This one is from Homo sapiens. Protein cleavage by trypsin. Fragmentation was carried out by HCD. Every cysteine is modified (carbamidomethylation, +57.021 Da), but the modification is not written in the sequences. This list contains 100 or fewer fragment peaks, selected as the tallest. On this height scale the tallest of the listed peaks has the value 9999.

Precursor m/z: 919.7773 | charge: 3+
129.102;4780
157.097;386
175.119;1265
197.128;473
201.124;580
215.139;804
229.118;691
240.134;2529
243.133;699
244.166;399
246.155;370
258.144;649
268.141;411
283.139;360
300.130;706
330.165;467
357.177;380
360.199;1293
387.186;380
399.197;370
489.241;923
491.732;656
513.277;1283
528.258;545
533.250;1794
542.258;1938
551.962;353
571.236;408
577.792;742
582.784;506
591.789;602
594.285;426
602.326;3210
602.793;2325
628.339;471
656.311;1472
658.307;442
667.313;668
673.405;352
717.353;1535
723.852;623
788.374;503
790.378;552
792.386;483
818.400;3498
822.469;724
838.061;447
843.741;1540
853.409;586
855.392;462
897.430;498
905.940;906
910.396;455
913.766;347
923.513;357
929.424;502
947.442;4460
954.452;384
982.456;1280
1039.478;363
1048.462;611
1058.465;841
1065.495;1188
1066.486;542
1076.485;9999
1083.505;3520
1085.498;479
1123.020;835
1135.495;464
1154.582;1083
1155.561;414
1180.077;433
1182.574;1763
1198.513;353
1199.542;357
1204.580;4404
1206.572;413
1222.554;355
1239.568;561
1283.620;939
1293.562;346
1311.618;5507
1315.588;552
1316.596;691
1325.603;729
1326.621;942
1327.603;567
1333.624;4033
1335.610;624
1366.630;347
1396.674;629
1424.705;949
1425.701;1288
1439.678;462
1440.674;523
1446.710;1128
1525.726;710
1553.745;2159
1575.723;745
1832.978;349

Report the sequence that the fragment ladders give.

At charge 3+, a precursor m/z of 919.7773 gives a neutral mass of 2756.310 Da.

Series: y; read from: C-terminus; start: water plus a proton (19.018):
y1 175.119: +156.101 = R
y2 246.155: +71.036 = A
y3 360.199: +114.044 = N
y4 489.241: +129.042 = E
y5 602.326: +113.085 = L/I
y6 717.353: +115.027 = D
y7 818.400: +101.047 = T
y8 947.442: +129.042 = E
y9 1076.485: +129.043 = E
y10 1204.580: +128.095 = K
y11 1333.624: +129.044 = E
y12 1446.710: +113.086 = L/I
The whole peptide (MH+) lies 1310.61 above the last y ion, matching an unresolved gap

b ladder (N-terminus first), start = proton (1.007):
b2 229.118: +228.111 = possibly D + L/I, or E + V, or M + P
b3 357.177: +128.059 = Q
b4 513.277: +156.100 = R
b 853.409: +340.132 = an unresolved gap
b 982.456: +129.047 = E
b 1083.505: +101.049 = T
b 1182.574: +99.069 = V
b 1311.618: +129.044 = E
b 1424.705: +113.087 = L/I
b 1553.745: +129.040 = E

Partial sequence: (228.111 Da)QR(340.132 Da)ETVELEKEETDLENAR. Mass does not tell L from I, so L stands for either.

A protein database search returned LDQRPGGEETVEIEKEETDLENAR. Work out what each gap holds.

LD weighs 228.111, for the gap of 228.111.
PGGE weighs 340.138, for the gap of 340.132.
Total: 2756.310 Da calculated, 2756.310 Da from the precursor.

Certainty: near certain, 99%
Ions assigned: 175.119 y1, 201.124 a2, 215.139 internal-EI-CO, 229.118 b2, 240.134 internal-EK-H2O, 243.133 internal-EI, 246.155 y2, 258.144 internal-EK, 330.165 internal-ETV, 357.177 b3, 360.199 y3, 387.186 internal-EKE, 489.241 y4, 491.732 b9++, 513.277 b4, 533.250 b10-H2O++, 542.258 b10++, 571.236 internal-PGGEET, 582.784 b11-H2O++, 591.789 b11++, 594.285 y10-NH3++, 602.326 y5, 602.793 y10++, 656.311 b12++, 658.307 y11-H2O++, 667.313 y11++, 717.353 y6, 723.852 y12++, 788.374 y13++, 818.400 y7, 843.741 y22+++, 853.409 b8, 897.430 b16-NH3++, 905.940 b16++, 913.766 p-H2O+++, 929.424 y8-H2O, 947.442 y8, 982.456 b9, 1058.465 y9-H2O, 1065.495 b10-H2O, 1066.486 b10-NH3, 1076.485 y9, 1083.505 b10, 1123.020 y20++, 1154.582 a11, 1182.574 b11, 1204.580 y10, 1283.620 a12, 1311.618 b12, 1316.596 y11-NH3, 1333.624 y11, 1424.705 b13, 1425.701 b13 isotope, 1446.710 y12, 1553.745 b14